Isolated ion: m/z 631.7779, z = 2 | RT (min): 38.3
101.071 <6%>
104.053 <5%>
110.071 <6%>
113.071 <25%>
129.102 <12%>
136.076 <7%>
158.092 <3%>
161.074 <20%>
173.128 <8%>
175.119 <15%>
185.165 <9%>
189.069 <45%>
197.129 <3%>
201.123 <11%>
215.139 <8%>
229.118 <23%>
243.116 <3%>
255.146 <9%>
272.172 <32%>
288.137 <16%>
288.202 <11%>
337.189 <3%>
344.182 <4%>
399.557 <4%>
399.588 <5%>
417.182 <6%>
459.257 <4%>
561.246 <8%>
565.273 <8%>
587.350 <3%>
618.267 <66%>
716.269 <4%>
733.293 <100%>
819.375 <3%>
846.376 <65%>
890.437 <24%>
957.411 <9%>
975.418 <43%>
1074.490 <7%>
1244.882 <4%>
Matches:
1) GMVELN[+0.9840]GC[+57.0215]EPR	99%
Modified residues: deamidation on N6 and carbamidomethylation on C8
Chemical formula: C50H83N15O19S2
Calculated monoisotopic mass: 1261.5431 Da
Error: -1.5 ppm
Matched intensity: 75%
Cleavages seen: 8 of 10
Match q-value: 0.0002
Residues the ladder does not order: G1-M2, C8-E9
Annotated peaks:
- imm(M), 104.053
- y1-NH3, 158.092
- a2, 161.074
- y1, 175.119
- b2, 189.069
- internal VE-CO, 201.123
- internal VE, 229.118
- y2-NH3, 255.146
- y2, 272.172
- b3, 288.137
- b4, 417.182
- y4, 561.246
- y5, 618.267
- y6-NH3, 716.269
- y6, 733.293
- y7, 846.376
- y8-H2O, 957.411
- y8, 975.418
- y9, 1074.490

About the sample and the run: The sample under study is from Schistosoma mansoni. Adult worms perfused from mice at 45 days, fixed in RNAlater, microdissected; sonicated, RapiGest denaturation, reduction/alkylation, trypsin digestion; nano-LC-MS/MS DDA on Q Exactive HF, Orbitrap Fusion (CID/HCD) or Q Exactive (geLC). Recorded for this sample: material: esophageal fragment; time: adult, 45 days after mouse infection. Protease for the digest: trypsin.